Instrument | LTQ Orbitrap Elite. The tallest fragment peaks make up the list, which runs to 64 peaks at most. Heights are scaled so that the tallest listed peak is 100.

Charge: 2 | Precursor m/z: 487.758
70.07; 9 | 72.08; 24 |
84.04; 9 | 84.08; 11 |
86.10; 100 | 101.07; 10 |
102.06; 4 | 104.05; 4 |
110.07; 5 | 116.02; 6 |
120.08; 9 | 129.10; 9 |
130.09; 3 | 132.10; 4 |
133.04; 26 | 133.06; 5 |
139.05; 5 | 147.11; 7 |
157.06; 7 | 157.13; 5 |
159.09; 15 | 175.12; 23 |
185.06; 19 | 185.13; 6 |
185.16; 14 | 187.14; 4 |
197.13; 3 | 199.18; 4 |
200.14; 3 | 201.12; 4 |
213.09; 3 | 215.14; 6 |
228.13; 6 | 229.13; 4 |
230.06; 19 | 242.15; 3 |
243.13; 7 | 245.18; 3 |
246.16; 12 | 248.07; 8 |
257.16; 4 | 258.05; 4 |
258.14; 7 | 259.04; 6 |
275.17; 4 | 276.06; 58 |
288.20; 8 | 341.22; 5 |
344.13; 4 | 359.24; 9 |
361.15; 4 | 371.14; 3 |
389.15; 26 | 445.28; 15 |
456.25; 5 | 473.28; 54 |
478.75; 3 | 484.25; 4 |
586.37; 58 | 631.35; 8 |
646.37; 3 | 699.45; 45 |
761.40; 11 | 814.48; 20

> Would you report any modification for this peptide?
Yes, the peptide is modified: carbamidomethylation on C1.

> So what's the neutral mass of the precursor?
With 1.00728 as the proton mass, (m/z − 1.00728) × 2 = 973.501 Da.

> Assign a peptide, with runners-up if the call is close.
C(cam)DLLNIAR (very strong)

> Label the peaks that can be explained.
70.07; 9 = n/a | 72.08; 24 = n/a |
84.04; 9 = n/a | 84.08; 11 = n/a |
86.10; 100 = L/I immonium | 101.07; 10 = n/a |
102.06; 4 = n/a | 104.05; 4 = n/a |
110.07; 5 = n/a | 116.02; 6 = n/a |
120.08; 9 = n/a | 129.10; 9 = n/a |
130.09; 3 = n/a | 132.10; 4 = n/a |
133.04; 26 = a1 | 133.06; 5 = n/a |
139.05; 5 = n/a | 147.11; 7 = n/a |
157.06; 7 = n/a | 157.13; 5 = internal-IA-CO |
159.09; 15 = n/a | 175.12; 23 = y1 |
185.06; 19 = n/a | 185.13; 6 = internal-IA |
185.16; 14 = n/a | 187.14; 4 = n/a |
197.13; 3 = n/a | 199.18; 4 = n/a |
200.14; 3 = internal-LN-CO | 201.12; 4 = n/a |
213.09; 3 = n/a | 215.14; 6 = n/a |
228.13; 6 = internal-LN | 229.13; 4 = y2-NH3 |
230.06; 19 = n/a | 242.15; 3 = n/a |
243.13; 7 = n/a | 245.18; 3 = n/a |
246.16; 12 = y2 | 248.07; 8 = a2 |
257.16; 4 = n/a | 258.05; 4 = b2-H2O |
258.14; 7 = n/a | 259.04; 6 = n/a |
275.17; 4 = n/a | 276.06; 58 = b2 |
288.20; 8 = n/a | 341.22; 5 = internal-LLN |
344.13; 4 = n/a | 359.24; 9 = y3 |
361.15; 4 = a3 | 371.14; 3 = b3-H2O |
389.15; 26 = b3 | 445.28; 15 = n/a |
456.25; 5 = internal-DLLN | 473.28; 54 = y4 |
478.75; 3 = prec-H2O^2+ | 484.25; 4 = n/a |
586.37; 58 = y5 | 631.35; 8 = n/a |
646.37; 3 = n/a | 699.45; 45 = y6 |
761.40; 11 = n/a | 814.48; 20 = y7

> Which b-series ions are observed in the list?
b2 and b3.

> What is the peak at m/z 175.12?
Identity of m/z 175.12: y1 - the last residue (R), charge 1+.

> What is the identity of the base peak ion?
Assignment for m/z 86.10: L/I immonium, i.e. the immonium ion of leucine or isoleucine.

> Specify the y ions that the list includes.
y1, y2, y3, y4, y5, y6 and y7.